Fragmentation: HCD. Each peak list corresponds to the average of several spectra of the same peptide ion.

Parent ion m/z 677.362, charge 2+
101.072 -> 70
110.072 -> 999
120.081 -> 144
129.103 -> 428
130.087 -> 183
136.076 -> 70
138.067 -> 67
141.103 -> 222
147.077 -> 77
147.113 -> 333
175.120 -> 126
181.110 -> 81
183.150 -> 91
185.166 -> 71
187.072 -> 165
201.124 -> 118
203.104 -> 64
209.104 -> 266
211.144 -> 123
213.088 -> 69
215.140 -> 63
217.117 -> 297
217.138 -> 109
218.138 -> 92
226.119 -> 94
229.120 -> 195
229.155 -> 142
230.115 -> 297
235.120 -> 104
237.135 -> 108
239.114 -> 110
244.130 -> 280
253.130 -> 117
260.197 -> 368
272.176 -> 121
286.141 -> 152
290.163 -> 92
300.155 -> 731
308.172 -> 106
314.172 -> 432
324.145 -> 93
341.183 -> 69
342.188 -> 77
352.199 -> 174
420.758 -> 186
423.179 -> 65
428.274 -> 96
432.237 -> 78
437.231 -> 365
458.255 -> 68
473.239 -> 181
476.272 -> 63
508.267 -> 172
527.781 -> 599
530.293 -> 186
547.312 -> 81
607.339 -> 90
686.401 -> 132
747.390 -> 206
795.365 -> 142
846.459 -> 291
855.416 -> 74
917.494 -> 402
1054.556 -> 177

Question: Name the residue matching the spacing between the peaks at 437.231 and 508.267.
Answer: The separation is 71.036, consistent with alanine (A) at residue mass 71.037.

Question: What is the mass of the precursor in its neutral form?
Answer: Neutral mass = 2 × (m/z − 1.00728) = 1352.709 Da.

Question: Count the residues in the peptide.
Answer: Peptide length = 12 residues.

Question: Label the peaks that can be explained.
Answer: imm. H at 110.072; VAE internal at 300.155; y10^2 at 527.781; y1-H2O at 129.103; y9 at 917.494; y2 at 260.197; b3 at 437.231; y1 at 147.113; y8 at 846.459; y7 at 747.390; y1-NH3 at 130.087; y10 at 1054.556; b4 at 508.267; a2 at 272.176; HAV internal at 308.172; b5 at 607.339; y5 at 547.312; y4-H2O at 458.255; y4 at 476.272

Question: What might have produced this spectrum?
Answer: LWHAVAEATDLK
Posterior probability: 99%

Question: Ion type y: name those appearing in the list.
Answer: y1, y2, y4, y5, y7, y8, y9 and y10.

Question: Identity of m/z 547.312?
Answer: At m/z 547.312: y5, corresponding to the last 5 residues (ATDLK), charge 1+.

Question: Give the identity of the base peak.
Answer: That's imm. H at m/z 110.072, in other words the immonium ion of histidine.